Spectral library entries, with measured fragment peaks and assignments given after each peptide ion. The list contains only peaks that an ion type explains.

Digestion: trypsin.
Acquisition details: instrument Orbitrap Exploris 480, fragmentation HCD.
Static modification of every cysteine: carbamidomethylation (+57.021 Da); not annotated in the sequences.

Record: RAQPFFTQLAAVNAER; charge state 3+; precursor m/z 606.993
(120.080,100.0) "imm F"
(158.092,14.6) "y1-NH3+"
(175.118,50.7) "y1+"
(242.149,13.5) "int(AAV)"
(356.202,31.1) "b3+"
(415.716,13.5) "b7-H2O++"
(424.725,12.0) "b7++"
(489.240,15.1) "y4+"
(588.308,23.3) "y5+"
(600.320,33.0) "b5+"
(659.343,44.5) "y6+"
(730.380,65.1) "y7+"
(747.390,28.7) "b6+"
(843.465,28.6) "y8+"
(976.491,37.5) "b8+"
Certainty: 99%